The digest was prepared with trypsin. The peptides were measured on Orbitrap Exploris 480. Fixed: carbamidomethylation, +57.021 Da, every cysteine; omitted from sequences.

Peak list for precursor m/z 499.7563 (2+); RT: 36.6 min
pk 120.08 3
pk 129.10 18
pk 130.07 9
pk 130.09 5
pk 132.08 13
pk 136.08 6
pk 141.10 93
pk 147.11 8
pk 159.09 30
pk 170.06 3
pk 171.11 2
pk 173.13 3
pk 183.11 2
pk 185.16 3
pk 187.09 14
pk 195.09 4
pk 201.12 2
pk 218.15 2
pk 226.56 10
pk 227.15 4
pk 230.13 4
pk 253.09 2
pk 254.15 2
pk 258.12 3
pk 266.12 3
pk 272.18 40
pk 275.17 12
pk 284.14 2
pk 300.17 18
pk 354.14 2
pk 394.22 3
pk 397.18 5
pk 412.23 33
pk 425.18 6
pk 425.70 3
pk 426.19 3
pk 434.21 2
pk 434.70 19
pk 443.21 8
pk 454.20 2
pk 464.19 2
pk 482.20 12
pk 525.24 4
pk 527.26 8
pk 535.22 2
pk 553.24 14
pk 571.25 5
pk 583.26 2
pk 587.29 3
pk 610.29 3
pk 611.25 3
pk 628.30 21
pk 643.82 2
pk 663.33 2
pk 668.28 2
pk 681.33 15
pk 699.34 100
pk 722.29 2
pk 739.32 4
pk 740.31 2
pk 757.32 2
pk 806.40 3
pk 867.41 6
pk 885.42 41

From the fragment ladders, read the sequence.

A precursor at m/z 499.7563 with charge 2+ means a neutral mass of 997.498 Da.

Beginning at water plus a proton (19.018), read the y ions from the C-terminus:
y1 147.11: +128.09 = K
y2 218.15: +71.04 = A
y3 275.17: +57.02 = G
y4 412.23: +137.06 = H
y5 527.26: +115.03 = D
y6 628.30: +101.04 = T
y7 699.34: +71.04 = A
y8 885.42: +186.08 = W
Remainder from the last y ion to MH+: 113.09 = L/I

b series from the N-terminal end, starting value H+ (1.007):
b2 300.17: +299.16 = perhaps L/I + W (order unknown)
b? 587.29: +287.12 = perhaps T + W (order unknown)

Peptide match IWATDHGAK; calc. mass 997.498 Da. The mass differences alone cannot distinguish L from I.

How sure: firm, 99%
Annotation:
m/z 147.11: y1+
m/z 218.15: y2+
m/z 275.17: y3+
m/z 412.23: y4+
m/z 527.26: y5+
m/z 628.30: y6+
m/z 699.34: y7+
m/z 885.42: y8+
m/z 443.21: y8++
m/z 300.17: b2+
m/z 587.29: b5+
m/z 129.10: y1-H2O+
m/z 130.09: y1-NH3+
m/z 201.12: y2-NH3+
m/z 394.22: y4-H2O+
m/z 610.29: y6-H2O+
m/z 681.33: y7-H2O+
m/z 867.41: y8-H2O+
m/z 434.21: y8-H2O++
m/z 434.70: y8-NH3++
m/z 272.18: a2+
m/z 195.09: HG internal
m/z 230.13: WA-CO internal
m/z 253.09: DH internal
m/z 258.12: WA internal
m/z 266.12: HGA internal
m/z 354.14: TDH internal
m/z 425.18: ATDH internal
m/z 159.09: imm(W)